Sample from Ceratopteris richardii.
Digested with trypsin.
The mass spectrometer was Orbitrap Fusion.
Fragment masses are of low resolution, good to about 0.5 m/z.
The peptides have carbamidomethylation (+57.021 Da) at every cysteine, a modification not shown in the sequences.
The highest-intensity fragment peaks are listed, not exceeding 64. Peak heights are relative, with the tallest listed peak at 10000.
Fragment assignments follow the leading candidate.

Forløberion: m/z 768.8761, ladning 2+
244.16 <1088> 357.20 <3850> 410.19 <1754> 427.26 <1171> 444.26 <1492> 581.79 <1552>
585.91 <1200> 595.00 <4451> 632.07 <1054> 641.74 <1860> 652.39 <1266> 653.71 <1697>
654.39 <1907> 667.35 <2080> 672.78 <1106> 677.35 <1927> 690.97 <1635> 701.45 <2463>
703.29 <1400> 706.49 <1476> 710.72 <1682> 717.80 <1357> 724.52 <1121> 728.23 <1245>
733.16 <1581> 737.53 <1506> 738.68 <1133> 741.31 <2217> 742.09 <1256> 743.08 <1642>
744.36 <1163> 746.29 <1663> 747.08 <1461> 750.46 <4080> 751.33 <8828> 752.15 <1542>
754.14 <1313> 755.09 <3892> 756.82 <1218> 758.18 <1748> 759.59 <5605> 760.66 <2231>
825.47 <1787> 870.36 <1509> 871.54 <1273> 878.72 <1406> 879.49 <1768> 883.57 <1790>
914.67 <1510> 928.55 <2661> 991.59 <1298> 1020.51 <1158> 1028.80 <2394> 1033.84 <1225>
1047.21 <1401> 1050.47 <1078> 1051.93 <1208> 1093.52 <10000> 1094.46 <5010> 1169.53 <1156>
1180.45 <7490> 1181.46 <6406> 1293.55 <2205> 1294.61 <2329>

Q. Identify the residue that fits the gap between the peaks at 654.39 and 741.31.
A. Delta = 86.92; match: serine (S) (residue mass 87.03).

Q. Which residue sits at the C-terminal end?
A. Leucine or isoleucine (L/I)

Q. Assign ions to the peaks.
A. 244.16 = b2 | 357.20 = b3 | 427.26 = b4-NH3 | 444.26 = b4 | 654.39 = b6 | 667.35 = y5 | 741.31 = b7 | 759.59 = parent-H2O²⁺ | 870.36 = b8 | 883.57 = y7 | 1093.52 = y9 | 1094.46 = y9 13C | 1180.45 = y10 | 1181.46 = y10 13C | 1293.55 = y11

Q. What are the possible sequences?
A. {"DQISPLSEYEDKL": "99%"}

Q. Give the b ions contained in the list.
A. b2, b3, b4, b6, b7 and b8.

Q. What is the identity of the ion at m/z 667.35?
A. m/z 667.35 represents y5, namely the last 5 residues (YEDKL), charge 1+.

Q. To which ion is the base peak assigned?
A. Identity of m/z 1093.52: y9 - the last 9 residues (PLSEYEDKL), charge 1+.